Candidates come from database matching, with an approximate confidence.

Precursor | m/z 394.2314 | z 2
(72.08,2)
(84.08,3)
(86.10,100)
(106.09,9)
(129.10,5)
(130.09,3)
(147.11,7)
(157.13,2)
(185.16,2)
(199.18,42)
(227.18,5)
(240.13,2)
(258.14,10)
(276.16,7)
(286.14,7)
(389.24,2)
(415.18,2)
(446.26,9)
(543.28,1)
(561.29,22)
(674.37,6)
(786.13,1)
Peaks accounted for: 84.08 is imm K-NH3; 86.10 is imm L/I; 129.10 is y1-H2O; 130.09 is y1-NH3; 147.11 is y1; 199.18 is a2; 227.18 is b2; 258.14 is y2-H2O; 276.16 is y2; 286.14 is int. IDG; 389.24 is y3; 415.18 is int. DGLE; 446.26 is y4; 543.28 is y5-H2O; 561.29 is y5; 674.37 is y6
Hits:
  LIDGLEK	very high
Mods: none
Theoretical neutral mass: 786.4487 Da
Precursor mass error: -0.6 ppm
Bond coverage: 6 of 6
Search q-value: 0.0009
Measured neutral mass: 786.448 Da

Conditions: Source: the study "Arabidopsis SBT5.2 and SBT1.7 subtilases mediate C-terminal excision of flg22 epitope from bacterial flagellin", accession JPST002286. Experimental condition: organism: Arabidopsis thaliana; strain: Columbia; material: native 2D gel piece of submerged culture medium; genotype: wild type; medium: B5 liquid medium with 1% sucrose; extract: in-gel Lys-C/trypsin digest. Digestion of the proteins employed trypsin. Spectra from Q Exactive, fragmentation method HCD.